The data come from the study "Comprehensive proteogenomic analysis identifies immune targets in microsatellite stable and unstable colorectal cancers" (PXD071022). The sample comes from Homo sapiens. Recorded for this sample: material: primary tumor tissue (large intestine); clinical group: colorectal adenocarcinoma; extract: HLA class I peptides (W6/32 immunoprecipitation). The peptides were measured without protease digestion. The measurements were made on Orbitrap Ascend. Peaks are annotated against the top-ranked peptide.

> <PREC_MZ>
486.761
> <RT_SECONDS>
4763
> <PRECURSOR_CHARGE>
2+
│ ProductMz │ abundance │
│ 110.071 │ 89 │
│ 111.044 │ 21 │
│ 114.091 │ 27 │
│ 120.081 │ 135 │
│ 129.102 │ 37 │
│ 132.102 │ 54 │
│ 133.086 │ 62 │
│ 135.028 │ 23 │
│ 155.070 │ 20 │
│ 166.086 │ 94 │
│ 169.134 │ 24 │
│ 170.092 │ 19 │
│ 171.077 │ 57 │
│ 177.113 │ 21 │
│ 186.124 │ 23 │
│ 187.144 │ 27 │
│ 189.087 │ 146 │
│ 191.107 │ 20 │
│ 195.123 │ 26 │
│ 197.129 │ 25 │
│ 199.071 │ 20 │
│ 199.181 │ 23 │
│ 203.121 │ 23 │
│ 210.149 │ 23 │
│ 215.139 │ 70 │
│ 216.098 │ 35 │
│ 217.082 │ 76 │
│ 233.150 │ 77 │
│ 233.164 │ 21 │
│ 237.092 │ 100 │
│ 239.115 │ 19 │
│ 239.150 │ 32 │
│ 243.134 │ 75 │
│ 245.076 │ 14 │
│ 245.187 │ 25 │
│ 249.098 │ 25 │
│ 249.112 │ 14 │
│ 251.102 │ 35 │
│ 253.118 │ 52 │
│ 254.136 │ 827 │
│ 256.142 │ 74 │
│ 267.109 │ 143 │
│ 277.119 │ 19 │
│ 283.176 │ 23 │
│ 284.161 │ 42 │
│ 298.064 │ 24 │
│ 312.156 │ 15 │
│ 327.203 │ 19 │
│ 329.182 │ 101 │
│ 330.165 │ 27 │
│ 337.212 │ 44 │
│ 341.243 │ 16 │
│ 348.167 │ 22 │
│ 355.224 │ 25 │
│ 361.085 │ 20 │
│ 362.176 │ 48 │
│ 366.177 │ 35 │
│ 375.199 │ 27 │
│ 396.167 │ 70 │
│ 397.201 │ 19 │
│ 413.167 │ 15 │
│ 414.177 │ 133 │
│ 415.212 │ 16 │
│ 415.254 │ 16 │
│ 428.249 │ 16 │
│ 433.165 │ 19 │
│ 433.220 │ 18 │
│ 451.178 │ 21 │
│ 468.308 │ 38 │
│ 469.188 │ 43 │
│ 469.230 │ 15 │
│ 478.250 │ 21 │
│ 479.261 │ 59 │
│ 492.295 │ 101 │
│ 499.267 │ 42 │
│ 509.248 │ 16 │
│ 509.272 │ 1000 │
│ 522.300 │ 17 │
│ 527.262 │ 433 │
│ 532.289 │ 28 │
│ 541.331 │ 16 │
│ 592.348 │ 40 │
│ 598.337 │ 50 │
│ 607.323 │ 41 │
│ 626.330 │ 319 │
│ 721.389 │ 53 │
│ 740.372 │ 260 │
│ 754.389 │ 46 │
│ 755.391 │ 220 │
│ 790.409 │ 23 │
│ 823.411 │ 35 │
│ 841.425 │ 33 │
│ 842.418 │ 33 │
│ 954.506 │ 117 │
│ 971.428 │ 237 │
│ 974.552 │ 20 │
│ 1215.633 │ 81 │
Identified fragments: 110.071 -> Imm-H | 114.091 -> y1-H2O+ | 120.081 -> Imm-F | 132.102 -> y1+ | 215.139 -> y2-H2O+ | 233.150 -> y2+ | 239.115 -> a2+ | 249.098 -> b2-H2O+ | 267.109 -> b2+ | 327.203 -> internal LVN | 329.182 -> y3-H2O+ | 330.165 -> y3-NH3+ | 362.176 -> b6-NH3++ | 396.167 -> b3-H2O+ | 414.177 -> b3+ | 428.249 -> y4-H2O+ | 478.250 -> precursor-NH3++ | 499.267 -> a4+ | 509.248 -> b4-H2O+ | 527.262 -> b4+ | 541.331 -> y5-H2O+ | 598.337 -> a5+ | 626.330 -> b5+ | 740.372 -> b6+ | 823.411 -> b7-H2O+ | 841.425 -> b7+
Putative IDs:
- HEFLVNTL - 99%
Modifications: none; Formula: C45H69N11O13; Calculated mass: 971.5076 Da; Share of listed intensity explained: 32%; Bonds covered: 6 of 7; Precursor neutral mass: 971.507 Da; Order taken from the database: H1-E2